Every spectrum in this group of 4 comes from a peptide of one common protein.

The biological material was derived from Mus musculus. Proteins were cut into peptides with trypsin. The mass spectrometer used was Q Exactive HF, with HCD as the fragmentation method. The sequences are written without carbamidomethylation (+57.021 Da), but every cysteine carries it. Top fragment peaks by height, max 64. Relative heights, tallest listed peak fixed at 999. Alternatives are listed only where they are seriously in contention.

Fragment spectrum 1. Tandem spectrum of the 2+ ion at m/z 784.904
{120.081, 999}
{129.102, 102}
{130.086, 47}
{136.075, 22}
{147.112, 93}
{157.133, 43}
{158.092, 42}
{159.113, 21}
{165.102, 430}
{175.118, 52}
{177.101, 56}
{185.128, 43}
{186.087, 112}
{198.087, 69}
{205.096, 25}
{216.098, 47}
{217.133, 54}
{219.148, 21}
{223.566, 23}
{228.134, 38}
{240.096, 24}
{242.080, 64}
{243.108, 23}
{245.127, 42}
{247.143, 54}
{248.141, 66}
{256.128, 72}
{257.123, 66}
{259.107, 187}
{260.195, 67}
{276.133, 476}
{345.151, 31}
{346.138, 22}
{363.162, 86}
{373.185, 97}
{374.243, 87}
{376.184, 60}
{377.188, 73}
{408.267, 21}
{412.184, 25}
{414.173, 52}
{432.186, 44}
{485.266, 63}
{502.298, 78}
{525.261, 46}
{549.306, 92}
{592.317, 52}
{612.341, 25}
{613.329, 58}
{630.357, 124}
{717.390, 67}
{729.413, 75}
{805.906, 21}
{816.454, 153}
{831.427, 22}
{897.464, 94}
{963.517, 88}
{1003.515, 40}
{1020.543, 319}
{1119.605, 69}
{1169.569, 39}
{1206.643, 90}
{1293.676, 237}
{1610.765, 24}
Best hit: FQSSVGFSVQQNLK
Reliability: very high
Also possible: n/a
Annotated peaks: 120.08 is F immonium | 276.13 is b2 | 1020.54 is y9 | 1293.68 is y12 | 259.11 is b2-NH3 | 816.45 is y7 | 630.36 is y5 | 129.10 is y1-H2O | 147.11 is y1 | 1206.64 is y11 | 963.52 is y8 | 374.24 is y3 | 363.16 is b3 | 502.30 is y4 | 729.41 is y6 | 1119.61 is y10 | 198.09 is internal QS-H2O | 260.20 is y2 | 248.14 is a2 | 485.27 is y4-NH3 | 613.33 is y5-NH3 | 177.10 is internal GF-CO | 130.09 is y1-NH3 | 216.10 is internal QS | 432.19 is b4-H2O | 1003.52 is y9-NH3 | 228.13 is internal VQ | 345.15 is b3-H2O | 205.10 is internal GF | 243.11 is internal QN | 346.14 is b3-NH3
Likely interfering peptide: NAAPFQNPSGSLASNPAHFAAGAR (3+, m/z 785.05): 175.12 is y1 | 186.09 is b2 | 257.12 is b3 | 592.32 is y6 | 897.46 is y9 | 1169.57 is y12

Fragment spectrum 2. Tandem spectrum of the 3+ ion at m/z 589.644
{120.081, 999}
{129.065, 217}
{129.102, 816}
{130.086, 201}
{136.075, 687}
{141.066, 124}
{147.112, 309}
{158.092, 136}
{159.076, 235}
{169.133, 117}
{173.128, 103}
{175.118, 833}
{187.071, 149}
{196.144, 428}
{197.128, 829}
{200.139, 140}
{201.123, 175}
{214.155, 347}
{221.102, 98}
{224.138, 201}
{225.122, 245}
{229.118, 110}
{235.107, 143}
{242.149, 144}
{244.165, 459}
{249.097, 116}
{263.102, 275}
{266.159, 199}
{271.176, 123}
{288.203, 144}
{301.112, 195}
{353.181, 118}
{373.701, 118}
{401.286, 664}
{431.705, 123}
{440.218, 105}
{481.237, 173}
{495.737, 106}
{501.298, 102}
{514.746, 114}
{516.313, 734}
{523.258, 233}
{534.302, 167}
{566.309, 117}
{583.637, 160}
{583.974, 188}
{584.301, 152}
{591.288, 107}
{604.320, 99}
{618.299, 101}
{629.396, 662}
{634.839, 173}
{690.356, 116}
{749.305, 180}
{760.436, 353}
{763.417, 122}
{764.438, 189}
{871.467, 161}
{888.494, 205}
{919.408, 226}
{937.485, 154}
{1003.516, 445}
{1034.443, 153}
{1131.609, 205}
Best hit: QLEQHKDQMLDLLR
Reliability: very high
Also possible: n/a
Annotated peaks: 175.12 is y1 | 516.31 is y4 | 401.29 is y3 | 629.40 is y5 | 1003.52 is y8 | 760.44 is y6 | 214.16 is a2 | 225.12 is b2-NH3 | 523.26 is internal EQHK | 888.49 is y7 | 1131.61 is y9 | 224.14 is b2-H2O | 266.16 is internal HK | 583.97 is precursor-NH3+++ | 201.12 is internal LD-CO | 634.84 is y10++ | 481.24 is b4-H2O | 871.47 is y7-NH3 | 583.64 is precursor-H2O+++ | 242.15 is b2 | 288.20 is y2 | 158.09 is y1-NH3 | 271.18 is y2-NH3 | 431.71 is b7-NH3++ | 353.18 is b3-H2O | 373.70 is b6-H2O++ | 566.31 is y9++ | 690.36 is y11-NH3++ | 229.12 is internal LD | 495.74 is b8-NH3++ | 440.22 is b7++ | 618.30 is b5-H2O

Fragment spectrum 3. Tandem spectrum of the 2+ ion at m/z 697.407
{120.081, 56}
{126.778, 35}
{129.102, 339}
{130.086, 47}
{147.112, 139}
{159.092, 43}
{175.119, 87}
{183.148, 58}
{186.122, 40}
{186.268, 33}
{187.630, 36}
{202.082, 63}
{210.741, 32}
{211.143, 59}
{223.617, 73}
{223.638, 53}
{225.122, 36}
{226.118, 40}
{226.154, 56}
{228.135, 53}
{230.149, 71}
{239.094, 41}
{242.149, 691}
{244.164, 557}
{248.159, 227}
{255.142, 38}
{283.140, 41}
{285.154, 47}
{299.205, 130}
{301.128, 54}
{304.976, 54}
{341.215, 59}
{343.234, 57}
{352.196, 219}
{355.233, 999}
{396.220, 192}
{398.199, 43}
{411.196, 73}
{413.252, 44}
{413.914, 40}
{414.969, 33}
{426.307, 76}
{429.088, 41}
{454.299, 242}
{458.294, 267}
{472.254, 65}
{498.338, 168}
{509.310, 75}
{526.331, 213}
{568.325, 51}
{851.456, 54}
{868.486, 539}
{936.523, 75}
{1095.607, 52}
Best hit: KGINIPANQPITK
Reliability: very high
Also possible: n/a
Annotated peaks: 868.49 is y8 | 129.10 is y1-H2O | 458.29 is y4 | 248.16 is y2 | 526.33 is b5 | 396.22 is b4-NH3 | 498.34 is a5 | 147.11 is y1 | 299.21 is b3 | 936.52 is b9 | 509.31 is b5-NH3 | 411.20 is internal PANQ | 230.15 is y2-H2O | 341.22 is internal INI | 343.23 is y3-H2O | 851.46 is y8-NH3 | 1095.61 is y10 | 285.15 is internal GIN | 130.09 is y1-NH3 | 413.25 is b4 | 283.14 is internal PAN | 186.12 is b2

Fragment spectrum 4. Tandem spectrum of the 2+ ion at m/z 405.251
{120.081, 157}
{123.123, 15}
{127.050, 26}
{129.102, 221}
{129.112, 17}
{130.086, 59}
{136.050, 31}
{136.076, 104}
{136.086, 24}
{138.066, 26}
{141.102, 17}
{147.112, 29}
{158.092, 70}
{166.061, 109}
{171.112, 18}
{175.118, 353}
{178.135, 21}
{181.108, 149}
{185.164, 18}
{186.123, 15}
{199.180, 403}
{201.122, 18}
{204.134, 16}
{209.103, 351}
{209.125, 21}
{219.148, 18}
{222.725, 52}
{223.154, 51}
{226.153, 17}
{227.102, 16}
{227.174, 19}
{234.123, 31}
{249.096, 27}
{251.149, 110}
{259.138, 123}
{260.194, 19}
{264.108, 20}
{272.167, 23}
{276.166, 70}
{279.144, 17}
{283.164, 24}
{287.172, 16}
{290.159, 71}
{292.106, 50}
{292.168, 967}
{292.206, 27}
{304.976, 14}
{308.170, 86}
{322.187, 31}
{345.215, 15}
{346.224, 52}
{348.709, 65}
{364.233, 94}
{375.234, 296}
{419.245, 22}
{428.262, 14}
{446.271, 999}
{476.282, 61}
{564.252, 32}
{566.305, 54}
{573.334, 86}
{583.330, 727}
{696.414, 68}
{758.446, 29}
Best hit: IIHAVTR
Reliability: very high
Also possible: n/a
Annotated peaks: 446.27 is y4 | 292.17 is y5++ | 583.33 is y5 | 199.18 is a2 | 175.12 is y1 | 209.10 is internal HA | 375.23 is y3 | 181.11 is internal HA-CO | 259.14 is y2-NH3 | 251.15 is internal IH | 364.23 is b3 | 308.17 is internal HAV | 158.09 is y1-NH3 | 276.17 is y2 | 696.41 is y6 | 348.71 is y6++ | 566.31 is y5-NH3 | 346.22 is b3-H2O | 223.15 is internal IH-CO | 322.19 is internal IHA | 283.16 is y5-H2O++ | 227.17 is b2 | 171.11 is internal AV | 201.12 is internal VT | 129.11 is R immonium | 428.26 is y4-H2O

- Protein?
  Serine-protein kinase ATM (Atm, Q62388).